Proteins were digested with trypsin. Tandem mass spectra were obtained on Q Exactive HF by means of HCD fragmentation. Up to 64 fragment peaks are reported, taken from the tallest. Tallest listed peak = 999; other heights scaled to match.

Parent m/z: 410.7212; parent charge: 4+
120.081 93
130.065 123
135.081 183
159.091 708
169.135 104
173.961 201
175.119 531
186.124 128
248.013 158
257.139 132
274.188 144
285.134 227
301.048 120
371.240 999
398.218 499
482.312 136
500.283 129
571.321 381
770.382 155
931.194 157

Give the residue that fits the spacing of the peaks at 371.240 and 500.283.
A residue mass of 129.043, that of glutamate (E), matches the observed gap of 129.043.

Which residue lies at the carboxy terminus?
Arginine, i.e. R.

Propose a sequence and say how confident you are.
1. FHLATAEWIAEPVR (prob. 0.99)

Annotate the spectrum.
y1 175.119, y2 274.188, y3 371.240, y3^2+ 186.124, y4 500.283, y5 571.321, b2 285.134, b3 398.218, b7 770.382, a2 257.139, Imm-F 120.081, Imm-W 159.091

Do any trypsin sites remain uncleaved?
Count: 0.

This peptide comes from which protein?
Large ribosomal subunit protein mL62 (MRPL58, Q14197), residues 103 to 116.

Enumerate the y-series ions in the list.
y1, y2, y3, y4 and y5.

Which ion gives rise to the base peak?
You are looking at y3 at m/z 371.240, which corresponds to the last 3 residues (PVR), charge 1+.